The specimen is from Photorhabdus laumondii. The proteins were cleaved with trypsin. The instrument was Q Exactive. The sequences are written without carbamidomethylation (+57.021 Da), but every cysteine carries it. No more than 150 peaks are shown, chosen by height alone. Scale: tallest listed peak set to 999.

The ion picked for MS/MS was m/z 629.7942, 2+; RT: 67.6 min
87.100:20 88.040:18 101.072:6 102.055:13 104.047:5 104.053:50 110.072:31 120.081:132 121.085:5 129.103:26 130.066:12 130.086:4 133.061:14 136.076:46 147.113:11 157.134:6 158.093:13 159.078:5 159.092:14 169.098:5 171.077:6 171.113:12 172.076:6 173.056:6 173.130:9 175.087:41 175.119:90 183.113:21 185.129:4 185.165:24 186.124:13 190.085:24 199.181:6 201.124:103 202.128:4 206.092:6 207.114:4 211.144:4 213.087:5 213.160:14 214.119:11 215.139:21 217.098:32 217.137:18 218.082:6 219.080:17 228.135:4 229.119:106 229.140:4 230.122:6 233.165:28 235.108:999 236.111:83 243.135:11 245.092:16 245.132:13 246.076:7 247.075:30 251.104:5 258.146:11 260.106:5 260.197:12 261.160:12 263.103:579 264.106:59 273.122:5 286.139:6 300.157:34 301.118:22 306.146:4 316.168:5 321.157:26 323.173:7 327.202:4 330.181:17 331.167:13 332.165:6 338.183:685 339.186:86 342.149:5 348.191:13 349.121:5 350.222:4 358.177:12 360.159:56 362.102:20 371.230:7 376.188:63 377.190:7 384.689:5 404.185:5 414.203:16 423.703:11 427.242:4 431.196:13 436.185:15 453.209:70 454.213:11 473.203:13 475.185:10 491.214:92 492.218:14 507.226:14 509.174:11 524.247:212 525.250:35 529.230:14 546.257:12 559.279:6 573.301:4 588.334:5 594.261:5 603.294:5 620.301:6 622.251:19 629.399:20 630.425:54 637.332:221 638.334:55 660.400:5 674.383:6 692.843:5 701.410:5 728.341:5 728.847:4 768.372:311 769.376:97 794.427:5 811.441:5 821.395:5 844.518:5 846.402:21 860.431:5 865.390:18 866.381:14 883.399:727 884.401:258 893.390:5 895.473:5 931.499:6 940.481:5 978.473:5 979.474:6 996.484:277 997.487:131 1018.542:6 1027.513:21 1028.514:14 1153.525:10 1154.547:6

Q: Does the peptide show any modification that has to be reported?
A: No, none to report.

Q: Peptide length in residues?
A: Its length is 10 residues.

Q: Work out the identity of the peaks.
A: 88.04 (a1), 104.05 (imm M), 120.08 (imm F), 121.09 (imm F isotope), 136.08 (imm Y), 157.13 (internal LA-CO), 158.09 (y1-NH3), 175.12 (y1), 185.13 (internal LA), 201.12 (internal ID-CO), 202.13 (internal ID-CO isotope), 217.14 (internal ML-CO), 219.08 (internal DM-CO), 229.12 (internal ID), 230.12 (internal ID isotope), 233.17 (internal FI-CO), 235.11 (a2), 236.11 (a2 isotope), 245.09 (b2-H2O), 245.13 (internal ML), 247.08 (internal DM), 261.16 (internal FI), 263.10 (b2), 264.11 (b2 isotope), 300.16 (internal LAD), 316.17 (internal MLA), 321.16 (y2-NH3), 338.18 (y2), 339.19 (y2 isotope), 348.19 (a3), 358.18 (b3-H2O), 360.16 (internal IDM), 376.19 (b3), 377.19 (b3 isotope), 384.69 (y6(2+)), 431.20 (internal DMLA), 436.19 (y3-NH3), 453.21 (y3), 454.21 (y3 isotope), 473.20 (b4-H2O), 491.21 (b4), 492.22 (b4 isotope), 507.23 (y4-NH3), 524.25 (y4), 525.25 (y4 isotope), 594.26 (a5), 620.30 (y5-NH3), 622.25 (b5), 637.33 (y5), 638.33 (y5 isotope), 768.37 (y6), 769.38 (y6 isotope), 865.39 (y7-H2O), 866.38 (y7-H2O isotope), 883.40 (y7), 884.40 (y7 isotope), 978.47 (y8-H2O), 979.47 (y8-H2O isotope), 996.48 (y8), 997.49 (y8 isotope)

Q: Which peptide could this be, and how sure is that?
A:
* DFIDMLADYR (confidence 0.99)

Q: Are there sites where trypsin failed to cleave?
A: There are none.

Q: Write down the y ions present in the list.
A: y1, y2, y3, y4, y5, y6, y7 and y8.